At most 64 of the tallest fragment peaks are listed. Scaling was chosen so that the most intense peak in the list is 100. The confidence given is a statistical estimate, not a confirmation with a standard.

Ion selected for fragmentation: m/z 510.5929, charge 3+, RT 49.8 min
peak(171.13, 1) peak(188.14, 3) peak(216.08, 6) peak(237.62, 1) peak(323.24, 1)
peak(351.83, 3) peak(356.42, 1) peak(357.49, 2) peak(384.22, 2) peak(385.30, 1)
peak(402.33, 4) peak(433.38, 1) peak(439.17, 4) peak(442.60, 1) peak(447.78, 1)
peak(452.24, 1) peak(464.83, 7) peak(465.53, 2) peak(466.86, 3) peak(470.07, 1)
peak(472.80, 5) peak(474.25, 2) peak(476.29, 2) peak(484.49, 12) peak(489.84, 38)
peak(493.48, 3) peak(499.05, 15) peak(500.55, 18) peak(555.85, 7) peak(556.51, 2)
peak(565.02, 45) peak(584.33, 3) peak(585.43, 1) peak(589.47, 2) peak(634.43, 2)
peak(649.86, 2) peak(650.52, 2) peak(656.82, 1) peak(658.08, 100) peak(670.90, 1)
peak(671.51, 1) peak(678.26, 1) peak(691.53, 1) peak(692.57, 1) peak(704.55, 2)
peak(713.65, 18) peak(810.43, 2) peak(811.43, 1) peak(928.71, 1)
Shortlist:
- NTWEAPELDKQAK, 0.99
PTMs: none; Chemical formula: C67H104N18O23; Theoretical neutral mass: 1528.7522 Da; Error: +3.1 ppm; Backbone bonds with an ion: 7 of 12; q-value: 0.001; Residues the ladder does not order: P6-E7, D9-K13
Ion assignments:
589.47,y5
351.83,y6^2
464.83,y8^2
500.55,y9^2
565.02,y10^2
658.08,y11^2
439.17,y11^3
472.80,y12^3
216.08,b2
402.33,b3
555.85,y10-H2O^2
384.22,b3-H2O
810.43,b7-H2O
188.14,a2
811.43,b7-H2O isotope

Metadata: Bacteroids purified from nodules, proteins acetone-precipitated, reduced, alkylated, digested with trypsin/Lys-C, spiked with Hi3 Phos B standard; nanoACQUITY UPLC 100 min gradient, LTQ-Orbitrap. Recorded for this sample: material: root nodule bacteroids. Proteolytic enzyme: trypsin. Run on LTQ Orbitrap, fragmented with CID. Fragment tolerance: 0.5 m/z.